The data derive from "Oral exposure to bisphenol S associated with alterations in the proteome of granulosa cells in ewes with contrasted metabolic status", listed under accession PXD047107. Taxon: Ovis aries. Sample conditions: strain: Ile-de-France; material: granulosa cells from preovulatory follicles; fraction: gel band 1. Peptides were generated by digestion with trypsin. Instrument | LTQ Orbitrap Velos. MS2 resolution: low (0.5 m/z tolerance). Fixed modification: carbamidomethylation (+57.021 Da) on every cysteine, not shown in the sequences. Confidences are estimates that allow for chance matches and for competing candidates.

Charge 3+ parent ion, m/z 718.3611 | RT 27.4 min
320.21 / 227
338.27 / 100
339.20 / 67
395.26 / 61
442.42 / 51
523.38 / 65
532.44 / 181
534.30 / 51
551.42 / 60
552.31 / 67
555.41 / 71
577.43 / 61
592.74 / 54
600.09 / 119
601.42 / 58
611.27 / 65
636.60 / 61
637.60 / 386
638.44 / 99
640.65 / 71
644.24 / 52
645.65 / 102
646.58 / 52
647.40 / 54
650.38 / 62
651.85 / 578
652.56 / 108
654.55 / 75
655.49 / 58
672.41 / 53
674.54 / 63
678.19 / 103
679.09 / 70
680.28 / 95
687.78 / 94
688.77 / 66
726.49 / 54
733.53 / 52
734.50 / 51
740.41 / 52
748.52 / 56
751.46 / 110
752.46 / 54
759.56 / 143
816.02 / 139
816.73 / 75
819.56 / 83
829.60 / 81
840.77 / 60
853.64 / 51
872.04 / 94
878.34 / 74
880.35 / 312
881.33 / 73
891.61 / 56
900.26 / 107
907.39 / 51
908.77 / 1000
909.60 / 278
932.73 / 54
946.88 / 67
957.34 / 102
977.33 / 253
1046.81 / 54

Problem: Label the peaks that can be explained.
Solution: y11^2 = 637.60 | y13^2 = 759.56 | y14^2 = 816.02 | y16^2 = 908.77 | y17^2 = 977.33 | y17^3 = 651.85 | b3 = 338.27 | b4 = 395.26 | b5 = 523.38 | b6 = 636.60 | b7 = 751.46 | y7-H2O = 829.60 | b3-H2O = 320.21 | y15^2 or b8 = 880.35 | b7 isotope = 752.46

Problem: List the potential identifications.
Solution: SLHGQLDEARAQNSQLTER
Certainty: 99%
Other candidates: none in contention

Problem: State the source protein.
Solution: Ribosome binding protein 1 (RRBP1, A0AC11DIX6), residues 1079 to 1097 (not unique: other genes encoding it, 1).